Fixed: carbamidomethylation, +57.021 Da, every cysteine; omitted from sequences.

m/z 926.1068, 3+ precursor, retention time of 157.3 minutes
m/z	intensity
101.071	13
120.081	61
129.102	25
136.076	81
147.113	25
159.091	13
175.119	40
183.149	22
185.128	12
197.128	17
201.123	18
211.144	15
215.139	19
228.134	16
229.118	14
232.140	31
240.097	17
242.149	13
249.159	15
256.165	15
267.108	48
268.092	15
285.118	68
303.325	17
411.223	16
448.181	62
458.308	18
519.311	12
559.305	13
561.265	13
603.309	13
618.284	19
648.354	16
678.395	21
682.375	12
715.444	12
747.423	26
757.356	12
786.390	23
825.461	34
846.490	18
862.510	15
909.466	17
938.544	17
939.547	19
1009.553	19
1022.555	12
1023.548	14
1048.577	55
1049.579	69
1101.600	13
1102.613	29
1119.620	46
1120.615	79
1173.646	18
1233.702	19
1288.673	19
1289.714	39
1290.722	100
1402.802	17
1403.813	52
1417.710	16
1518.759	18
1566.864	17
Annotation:
| m/z | ion |
|---|---|
| 101.071 | Imm-Q |
| 120.081 | Imm-F |
| 129.102 | y1-H2O |
| 136.076 | Imm-Y |
| 147.113 | y1 |
| 256.165 | b3 |
| 519.311 | y5 |
| 603.309 | b6 |
| 648.354 | y6 |
| 747.423 | y7 |
| 846.490 | y8 |
| 1009.553 | y9 |
First choice: AALAEFIEEYDEEQEYVVEGTITK (90%)
PTMs: none; Molecular formula: C124H186N26O46; Theoretical neutral mass: 2775.3015 Da; Precursor error: -1.0 ppm; Matched intensity: 19%; Cleavages seen: 8 of 23; Order not fixed by the main ion series: A1-L3, A4-F6, I7-E15, G20-T23

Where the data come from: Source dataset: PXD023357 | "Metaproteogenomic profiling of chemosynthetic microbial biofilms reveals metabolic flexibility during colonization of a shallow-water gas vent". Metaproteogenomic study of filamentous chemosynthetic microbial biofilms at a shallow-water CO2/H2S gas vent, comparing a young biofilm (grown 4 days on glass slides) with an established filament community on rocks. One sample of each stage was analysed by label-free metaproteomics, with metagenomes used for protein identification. Sample conditions: organism: microbial mat metagenome (Epsilon- and Gammaproteobacteria); material: filamentous microbial biofilm; setting: shallow-water marine gas vent, about 3 m depth; extract: total protein, Laemmli buffer and urea, in-gel trypsin digest; method: label-free nanoLC-MS/MS, C18, Q Exactive HF, data-dependent acquisition. Proteolysis was carried out with trypsin.